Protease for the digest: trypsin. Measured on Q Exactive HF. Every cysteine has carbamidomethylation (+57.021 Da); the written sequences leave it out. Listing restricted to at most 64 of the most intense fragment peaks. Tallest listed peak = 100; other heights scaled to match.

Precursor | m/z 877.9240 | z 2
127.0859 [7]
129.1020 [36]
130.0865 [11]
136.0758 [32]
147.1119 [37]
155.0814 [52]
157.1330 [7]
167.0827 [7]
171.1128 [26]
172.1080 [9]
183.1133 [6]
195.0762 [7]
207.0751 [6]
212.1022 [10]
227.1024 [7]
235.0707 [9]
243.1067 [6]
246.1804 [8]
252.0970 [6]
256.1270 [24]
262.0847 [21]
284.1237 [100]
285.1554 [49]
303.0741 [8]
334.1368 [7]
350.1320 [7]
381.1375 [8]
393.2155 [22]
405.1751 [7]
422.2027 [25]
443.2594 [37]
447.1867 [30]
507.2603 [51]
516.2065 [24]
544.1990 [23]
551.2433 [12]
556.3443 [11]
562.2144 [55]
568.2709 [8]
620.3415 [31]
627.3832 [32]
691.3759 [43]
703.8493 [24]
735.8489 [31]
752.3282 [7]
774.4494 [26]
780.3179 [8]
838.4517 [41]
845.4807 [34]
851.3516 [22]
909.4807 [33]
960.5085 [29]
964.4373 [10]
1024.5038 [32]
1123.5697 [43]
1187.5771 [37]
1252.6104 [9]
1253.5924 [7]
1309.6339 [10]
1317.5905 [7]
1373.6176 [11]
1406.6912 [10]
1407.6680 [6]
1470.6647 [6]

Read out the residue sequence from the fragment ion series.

With a charge of 2+, the precursor at m/z 877.9240 amounts to 1753.833 Da as a neutral molecule.

Stepping through the y ions from the C-terminus, beginning from water plus a proton (19.018):
y1 147.1119: +128.0941 = K
y2 246.1804: +99.0685 = V
y3 393.2155: +147.0351 = M(+15.99)
y4 507.2603: +114.0448 = N
y5 620.3415: +113.0812 = L/I
y6 691.3759: +71.0344 = A
y7 838.4517: +147.0758 = F
y8 909.4807: +71.0290 = A
y9 1024.5038: +115.0231 = D
y10 1187.5771: +163.0733 = Y
How far from the last y ion to MH+? 567.26 = a stretch of undetermined residues

Take a proton (1.007) as the start and read the b series from the N-terminus:
b2 171.1128: +170.1055 = a gap, perhaps A + V, or G + L/I
b3 285.1554: +114.0426 = N
b(n) 568.2709: +283.1155 = a gap, perhaps P + W

Result: {170.1055}N{283.1155}YDAFALNM(ox)VK, incomplete where a mass is shown. Each L may be isoleucine.

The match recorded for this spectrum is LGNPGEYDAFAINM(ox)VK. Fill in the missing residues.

170.1055: LG, 170.106 by calculation
283.1155: PGE, 283.117 by calculation
Peptide mass: 1753.835 Da (calculated).

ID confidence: high, 99%
Peak assignments: 127.09 -> PG-CO internal | 129.10 -> y1-H2O | 130.09 -> y1-NH3 | 136.08 -> imm Y | 147.11 -> y1 | 155.08 -> PG internal | 171.11 -> b2 | 212.10 -> NP internal | 246.18 -> y2 | 262.08 -> NM(ox) internal | 284.12 -> PGE internal | 285.16 -> b3 | 334.14 -> DAF internal | 350.13 -> GEY internal | 393.22 -> y3 | 405.18 -> DAFA internal | 422.20 -> b5-NH3 | 443.26 -> y4-CH4SO | 447.19 -> PGEY internal | 507.26 -> y4 | 551.24 -> b6-NH3 | 556.34 -> y5-CH4SO | 562.21 -> PGEYD internal | 568.27 -> b6 | 620.34 -> y5 | 627.38 -> y6-CH4SO | 691.38 -> y6 | 703.85 -> y13-CH4SO++ | 735.85 -> y13++ | 774.45 -> y7-CH4SO | 838.45 -> y7 | 845.48 -> y8-CH4SO | 909.48 -> y8 | 960.51 -> y9-CH4SO | 1024.50 -> y9 | 1123.57 -> y10-CH4SO | 1187.58 -> y10 | 1252.61 -> y11-CH4SO | 1309.63 -> y12-CH4SO | 1373.62 -> y12 | 1406.69 -> y13-CH4SO | 1470.66 -> y13